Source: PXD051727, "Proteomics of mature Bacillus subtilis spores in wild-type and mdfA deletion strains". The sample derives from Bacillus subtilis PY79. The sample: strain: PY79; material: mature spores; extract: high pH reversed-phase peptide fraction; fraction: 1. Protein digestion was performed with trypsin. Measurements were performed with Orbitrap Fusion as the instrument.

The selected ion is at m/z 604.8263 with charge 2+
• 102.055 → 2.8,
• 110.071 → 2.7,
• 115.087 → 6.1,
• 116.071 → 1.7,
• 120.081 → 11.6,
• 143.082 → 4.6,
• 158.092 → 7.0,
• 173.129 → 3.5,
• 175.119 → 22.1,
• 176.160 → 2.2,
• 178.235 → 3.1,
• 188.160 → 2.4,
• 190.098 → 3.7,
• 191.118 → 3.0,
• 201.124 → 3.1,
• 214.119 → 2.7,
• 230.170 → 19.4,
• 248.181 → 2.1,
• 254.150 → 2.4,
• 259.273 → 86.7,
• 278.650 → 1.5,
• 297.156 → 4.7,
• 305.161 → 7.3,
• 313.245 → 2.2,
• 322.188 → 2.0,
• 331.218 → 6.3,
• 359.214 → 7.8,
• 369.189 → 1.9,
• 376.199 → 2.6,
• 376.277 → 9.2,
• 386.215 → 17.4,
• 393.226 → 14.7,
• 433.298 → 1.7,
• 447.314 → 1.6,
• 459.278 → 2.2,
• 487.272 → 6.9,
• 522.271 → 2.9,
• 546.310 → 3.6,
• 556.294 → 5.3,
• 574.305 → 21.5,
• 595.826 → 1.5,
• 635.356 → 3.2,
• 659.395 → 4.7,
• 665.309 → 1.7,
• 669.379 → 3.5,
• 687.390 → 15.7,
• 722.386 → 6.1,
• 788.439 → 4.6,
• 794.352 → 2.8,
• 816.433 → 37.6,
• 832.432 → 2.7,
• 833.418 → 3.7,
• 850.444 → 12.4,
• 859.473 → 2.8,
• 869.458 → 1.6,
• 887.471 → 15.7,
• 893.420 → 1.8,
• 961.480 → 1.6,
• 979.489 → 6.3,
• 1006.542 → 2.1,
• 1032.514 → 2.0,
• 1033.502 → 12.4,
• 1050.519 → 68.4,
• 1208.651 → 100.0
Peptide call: (tmt)-EQSIEAFR, probability 99%
PTMs: a TMT 6/10/11-plex tag on the N-terminus; Chemical formula: C50[13C]4H86N13[15N]O17; Error: -1.6 ppm; Intensity explained: 57%; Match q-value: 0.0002; Protein: Small, acid-soluble spore protein Tlp (tlp, Q45060); Residues: 60-67
Ion assignments:
• 102.055 → 2.8 "imm. E",
• 110.071 → 2.7 "n/a",
• 115.087 → 6.1 "n/a",
• 116.071 → 1.7 "n/a",
• 120.081 → 11.6 "imm. F",
• 143.082 → 4.6 "n/a",
• 158.092 → 7.0 "y1-NH3",
• 173.129 → 3.5 "n/a",
• 175.119 → 22.1 "y1",
• 176.160 → 2.2 "n/a",
• 178.235 → 3.1 "n/a",
• 188.160 → 2.4 "n/a",
• 190.098 → 3.7 "n/a",
• 191.118 → 3.0 "n/a",
• 201.124 → 3.1 "n/a",
• 214.119 → 2.7 "n/a",
• 230.170 → 19.4 "tag ion",
• 248.181 → 2.1 "n/a",
• 254.150 → 2.4 "n/a",
• 259.273 → 86.7 "n/a",
• 278.650 → 1.5 "n/a",
• 297.156 → 4.7 "n/a",
• 305.161 → 7.3 "y2-NH3",
• 313.245 → 2.2 "n/a",
• 322.188 → 2.0 "y2",
• 331.218 → 6.3 "a1",
• 359.214 → 7.8 "b1",
• 369.189 → 1.9 "n/a",
• 376.199 → 2.6 "y3-NH3",
• 376.277 → 9.2 "n/a",
• 386.215 → 17.4 "n/a",
• 393.226 → 14.7 "y3",
• 433.298 → 1.7 "n/a",
• 447.314 → 1.6 "n/a",
• 459.278 → 2.2 "a2",
• 487.272 → 6.9 "b2",
• 522.271 → 2.9 "y4",
• 546.310 → 3.6 "a3",
• 556.294 → 5.3 "b3-H2O",
• 574.305 → 21.5 "b3",
• 595.826 → 1.5 "precursor-H2O^2",
• 635.356 → 3.2 "y5",
• 659.395 → 4.7 "a4",
• 665.309 → 1.7 "n/a",
• 669.379 → 3.5 "b4-H2O",
• 687.390 → 15.7 "b4",
• 722.386 → 6.1 "y6",
• 788.439 → 4.6 "a5",
• 794.352 → 2.8 "n/a",
• 816.433 → 37.6 "b5",
• 832.432 → 2.7 "y7-H2O",
• 833.418 → 3.7 "y7-NH3",
• 850.444 → 12.4 "y7",
• 859.473 → 2.8 "a6",
• 869.458 → 1.6 "b6-H2O",
• 887.471 → 15.7 "b6",
• 893.420 → 1.8 "n/a",
• 961.480 → 1.6 "n/a",
• 979.489 → 6.3 "n/a",
• 1006.542 → 2.1 "n/a",
• 1032.514 → 2.0 "n/a",
• 1033.502 → 12.4 "n/a",
• 1050.519 → 68.4 "n/a",
• 1208.651 → 100.0 "precursor"